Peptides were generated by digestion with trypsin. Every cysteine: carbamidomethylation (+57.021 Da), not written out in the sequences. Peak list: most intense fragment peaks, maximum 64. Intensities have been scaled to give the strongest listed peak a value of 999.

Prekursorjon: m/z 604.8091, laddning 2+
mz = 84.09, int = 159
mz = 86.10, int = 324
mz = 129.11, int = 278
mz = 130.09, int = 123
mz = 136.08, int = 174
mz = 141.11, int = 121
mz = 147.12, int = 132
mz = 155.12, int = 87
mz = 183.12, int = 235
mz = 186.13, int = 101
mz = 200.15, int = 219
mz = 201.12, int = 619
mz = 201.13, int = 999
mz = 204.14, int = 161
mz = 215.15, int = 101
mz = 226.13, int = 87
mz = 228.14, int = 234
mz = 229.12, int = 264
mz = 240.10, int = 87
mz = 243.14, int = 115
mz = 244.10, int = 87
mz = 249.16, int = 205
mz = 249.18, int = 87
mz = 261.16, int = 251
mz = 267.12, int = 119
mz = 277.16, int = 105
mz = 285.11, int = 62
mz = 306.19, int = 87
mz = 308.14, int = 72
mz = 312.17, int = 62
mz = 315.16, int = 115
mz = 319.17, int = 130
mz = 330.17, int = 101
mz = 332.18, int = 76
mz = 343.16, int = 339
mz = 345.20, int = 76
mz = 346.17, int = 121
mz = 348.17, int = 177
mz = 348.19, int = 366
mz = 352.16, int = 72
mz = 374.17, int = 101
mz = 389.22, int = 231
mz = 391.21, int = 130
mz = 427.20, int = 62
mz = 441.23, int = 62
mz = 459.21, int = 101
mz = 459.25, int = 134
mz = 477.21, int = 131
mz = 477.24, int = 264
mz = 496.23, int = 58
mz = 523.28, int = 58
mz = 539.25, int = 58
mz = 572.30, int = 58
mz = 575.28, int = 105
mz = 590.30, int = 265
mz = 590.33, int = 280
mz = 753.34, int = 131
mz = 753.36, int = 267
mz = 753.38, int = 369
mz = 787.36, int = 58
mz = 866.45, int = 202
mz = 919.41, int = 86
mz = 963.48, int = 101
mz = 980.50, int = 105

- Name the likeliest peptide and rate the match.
  DLNLYLESGGK
Certainty: 99%

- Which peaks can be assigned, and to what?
  a_2 (201.12) | y_7 (753.38) | y_4 (348.19) | b_3 (343.16) | y_6 (590.30) | b_2 (229.12) | y_5 (477.24) | y_3 (261.16) | y_8 (866.45) | Imm-Y (136.08) | y_2 (204.14) | y_1 (147.12) | int NLY (391.21) | y_3-H2O (243.14) | a_3 (315.16) | y_9 (980.50) | y_4-H2O (330.17) | y_5-H2O (459.21) | y_9-NH3 (963.48) | y_6-H2O (572.30)

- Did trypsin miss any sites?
  No missed sites.

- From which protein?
  Type II toxin-antitoxin system HicA family toxin (HGK51_06330, A0ABD7CEH5, Helicobacter pylori), residues 25 to 35 (shared; other genes: 2).

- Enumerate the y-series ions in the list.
  y1, y2, y3, y4, y5, y6, y7, y8 and y9.